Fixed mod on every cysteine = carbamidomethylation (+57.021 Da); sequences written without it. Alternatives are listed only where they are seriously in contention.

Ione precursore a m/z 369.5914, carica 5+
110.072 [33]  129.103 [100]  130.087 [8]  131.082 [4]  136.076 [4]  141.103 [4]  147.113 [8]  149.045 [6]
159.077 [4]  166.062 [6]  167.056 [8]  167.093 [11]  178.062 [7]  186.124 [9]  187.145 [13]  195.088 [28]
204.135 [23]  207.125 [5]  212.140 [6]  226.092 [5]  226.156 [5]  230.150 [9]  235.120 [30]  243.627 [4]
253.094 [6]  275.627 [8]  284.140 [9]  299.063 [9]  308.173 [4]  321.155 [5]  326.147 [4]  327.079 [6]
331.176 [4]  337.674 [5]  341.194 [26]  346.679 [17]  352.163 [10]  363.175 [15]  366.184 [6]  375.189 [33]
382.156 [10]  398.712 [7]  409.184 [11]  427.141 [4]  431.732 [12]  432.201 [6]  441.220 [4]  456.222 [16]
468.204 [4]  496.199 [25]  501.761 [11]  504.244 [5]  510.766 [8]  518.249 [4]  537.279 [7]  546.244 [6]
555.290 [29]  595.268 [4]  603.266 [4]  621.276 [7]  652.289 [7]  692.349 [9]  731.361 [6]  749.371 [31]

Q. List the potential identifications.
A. TKPHM(ox)NVGTIGHVDHGK
How sure: confident, 99%

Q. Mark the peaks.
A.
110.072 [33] [Imm-H]  129.103 [100] [y1-H2O]  130.087 [8] [y1-NH3]  131.082 [4] [internal-GT-CO]  136.076 [4] [?]  141.103 [4] [?]  147.113 [8] [y1]  149.045 [6] [?]
159.077 [4] [internal-GT]  166.062 [6] [?]  167.056 [8] [?]  167.093 [11] [internal-GH-CO]  178.062 [7] [?]  186.124 [9] [y2-H2O]  187.145 [13] [?]  195.088 [28] [internal-GH]
204.135 [23] [y2]  207.125 [5] [internal-PH-CO]  212.140 [6] [b2-H2O]  226.092 [5] [?]  226.156 [5] [internal-KP]  230.150 [9] [b2]  235.120 [30] [internal-PH]  243.627 [4] [?]
253.094 [6] [internal-DH]  275.627 [8] [?]  284.140 [9] [?]  299.063 [9] [?]  308.173 [4] [internal-IGH]  321.155 [5] [?]  326.147 [4] [?]  327.079 [6] [?]
331.176 [4] [?]  337.674 [5] [y6-H2O++]  341.194 [26] [y3]  346.679 [17] [y6++]  352.163 [10] [internal-HVD]  363.175 [15] [b6++]  366.184 [6] [parent-NH3^5]  375.189 [33] [y7++]
382.156 [10] [internal-PHM(ox)]  398.712 [7] [?]  409.184 [11] [internal-GHVD]  427.141 [4] [?]  431.732 [12] [y8++]  432.201 [6] [?]  441.220 [4] [b8++]  456.222 [16] [y4]
468.204 [4] [?]  496.199 [25] [internal-PHM(ox)N]  501.761 [11] [y10-H2O++]  504.244 [5] [?]  510.766 [8] [y10++]  518.249 [4] [?]  537.279 [7] [y5-H2O]  546.244 [6] [?]
555.290 [29] [y5]  595.268 [4] [internal-PHM(ox)NV]  603.266 [4] [?]  621.276 [7] [?]  652.289 [7] [internal-PHM(ox)NVG]  692.349 [9] [y6]  731.361 [6] [y7-H2O]  749.371 [31] [y7]